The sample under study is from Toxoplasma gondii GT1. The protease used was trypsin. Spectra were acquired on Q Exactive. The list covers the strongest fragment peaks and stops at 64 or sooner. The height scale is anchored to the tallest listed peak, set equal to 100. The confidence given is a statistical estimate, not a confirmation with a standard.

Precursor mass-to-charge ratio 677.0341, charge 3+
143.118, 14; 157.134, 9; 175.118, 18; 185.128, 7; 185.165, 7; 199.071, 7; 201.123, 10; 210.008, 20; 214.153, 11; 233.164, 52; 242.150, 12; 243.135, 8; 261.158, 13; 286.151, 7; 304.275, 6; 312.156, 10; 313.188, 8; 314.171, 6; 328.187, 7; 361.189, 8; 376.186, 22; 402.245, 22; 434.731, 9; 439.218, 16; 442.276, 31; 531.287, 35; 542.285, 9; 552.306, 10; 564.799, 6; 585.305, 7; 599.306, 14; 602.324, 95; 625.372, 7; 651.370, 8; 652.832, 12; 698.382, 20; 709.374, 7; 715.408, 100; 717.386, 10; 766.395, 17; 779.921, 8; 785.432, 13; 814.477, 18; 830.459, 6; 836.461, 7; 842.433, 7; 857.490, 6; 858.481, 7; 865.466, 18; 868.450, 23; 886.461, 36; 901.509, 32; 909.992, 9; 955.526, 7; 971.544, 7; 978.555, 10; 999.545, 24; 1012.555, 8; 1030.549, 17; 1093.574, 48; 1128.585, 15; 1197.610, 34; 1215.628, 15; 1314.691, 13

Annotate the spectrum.
  157.134 a2
  175.118 y1
  185.128 b2
  243.135 LE internal
  286.151 y2-NH3
  314.171 LAE internal
  402.245 y3
  434.731 b8-H2O++
  531.287 y4
  564.799 b10++
  599.306 b11-H2O++
  602.324 y5
  698.382 b6
  715.408 y6
  814.477 y7
  865.466 y15++
  868.450 b8-H2O
  886.461 b8
  901.509 y8
  971.544 a9
  999.545 b9
  1030.549 y9
  1128.585 b10
  1197.610 b11-H2O
  1215.628 b11
  1314.691 b12

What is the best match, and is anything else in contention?
LADRLESTLESVLAEVQR, confident

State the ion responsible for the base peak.
m/z 715.408 is due to y6, that is, the last 6 residues (LAEVQR), charge 1+.

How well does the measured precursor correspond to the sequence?
Expected m/z 677.0357; deviation -2.3 ppm.

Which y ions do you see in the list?
y1, y3, y4, y5, y6, y7, y8, y9 and y15.